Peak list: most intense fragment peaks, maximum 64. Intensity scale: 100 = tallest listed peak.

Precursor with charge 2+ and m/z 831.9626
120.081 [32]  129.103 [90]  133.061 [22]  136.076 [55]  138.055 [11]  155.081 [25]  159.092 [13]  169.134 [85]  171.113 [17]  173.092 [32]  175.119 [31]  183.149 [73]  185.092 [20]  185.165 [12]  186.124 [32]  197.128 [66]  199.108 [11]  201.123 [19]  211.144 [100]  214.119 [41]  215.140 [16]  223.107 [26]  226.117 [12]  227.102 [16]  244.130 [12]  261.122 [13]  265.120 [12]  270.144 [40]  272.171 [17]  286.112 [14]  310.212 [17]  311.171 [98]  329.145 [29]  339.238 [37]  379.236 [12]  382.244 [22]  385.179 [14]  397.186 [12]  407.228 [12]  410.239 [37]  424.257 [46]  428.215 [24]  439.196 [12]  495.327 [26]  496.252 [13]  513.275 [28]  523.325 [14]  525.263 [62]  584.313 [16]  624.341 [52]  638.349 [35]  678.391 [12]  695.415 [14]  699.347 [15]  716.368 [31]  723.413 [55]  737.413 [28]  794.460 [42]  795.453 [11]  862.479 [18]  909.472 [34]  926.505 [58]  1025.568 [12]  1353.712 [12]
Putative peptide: IPVNVDVPIKGNNVAN
Estimated probability: 99%
Next best: none
PTMs: none
Monoisotopic mass: 1661.9101 Da
Mass error: +0.3 ppm
Cleavages seen: 8 of 15
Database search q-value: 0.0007
Neutral mass: 1661.911 Da
Termini: one end was not made by the enzyme
Fragment ions: 133.061 -> y1; 183.149 -> a2; 211.144 -> b2; 286.112 -> int(GNN); 310.212 -> b3; 311.171 -> int(PVN); 329.145 -> int(NVD); 339.238 -> int(PIK); 407.228 -> b4-NH3; 410.239 -> int(PVNV); 424.257 -> b4; 428.215 -> int(VNVD); 495.327 -> a5; 523.325 -> b5; 525.263 -> int(PVNVD); 638.349 -> b6; 699.347 -> y7-NH3; 716.368 -> y7; 737.413 -> b7; 909.472 -> y9-NH3; 926.505 -> y9; 1025.568 -> y10; 1353.712 -> y13

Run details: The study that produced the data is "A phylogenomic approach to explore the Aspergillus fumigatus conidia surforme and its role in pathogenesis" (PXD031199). The sample: material: conidial surface peptides (trypsin shaving); medium: potato dextrose agar. Digestion protease: trypsin. For these measurements the instrument was Q Exactive HF.